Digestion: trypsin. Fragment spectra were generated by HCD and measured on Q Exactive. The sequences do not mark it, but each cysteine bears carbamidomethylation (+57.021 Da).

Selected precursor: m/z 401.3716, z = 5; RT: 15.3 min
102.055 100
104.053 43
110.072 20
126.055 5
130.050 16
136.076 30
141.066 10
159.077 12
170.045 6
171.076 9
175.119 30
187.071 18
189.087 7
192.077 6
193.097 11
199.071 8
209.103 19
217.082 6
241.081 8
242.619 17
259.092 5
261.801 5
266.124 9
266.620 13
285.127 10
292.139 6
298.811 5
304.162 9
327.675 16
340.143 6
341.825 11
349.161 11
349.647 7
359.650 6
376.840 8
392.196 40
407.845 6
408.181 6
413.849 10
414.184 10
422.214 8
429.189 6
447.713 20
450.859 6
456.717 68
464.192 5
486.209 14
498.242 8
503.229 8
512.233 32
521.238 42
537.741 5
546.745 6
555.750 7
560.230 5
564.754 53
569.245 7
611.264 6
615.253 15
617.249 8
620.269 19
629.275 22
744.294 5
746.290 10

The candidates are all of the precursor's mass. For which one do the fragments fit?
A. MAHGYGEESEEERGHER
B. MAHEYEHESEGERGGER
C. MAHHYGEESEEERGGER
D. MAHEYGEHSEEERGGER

A; MAHGYGEESEEERGHER.

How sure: high
Annotated peaks:
mz,ion
102.055,imm E
104.053,imm M
110.072,imm H
136.076,imm Y
159.077,GE-28 internal
175.119,y1
187.071,GE internal
189.087,ES-28 internal
199.071,ES-18 internal
209.103,AH internal
217.082,ES internal
241.081,EE-18 internal
259.092,EE internal
261.801,y6^3
266.124,AHG internal
304.162,y2
327.675,y5^2
340.143,b3
376.840,y9^3
392.196,y6^2
429.189,AHGY internal
447.713,y7-18^2
456.717,y7^2
498.242,y4
512.233,y8-18^2
521.238,y8^2
555.750,y9-18^2
560.230,b5
564.754,y9^2
617.249,b6
620.269,y10-18^2
629.275,y10^2
744.294,b13-18^2
746.290,b7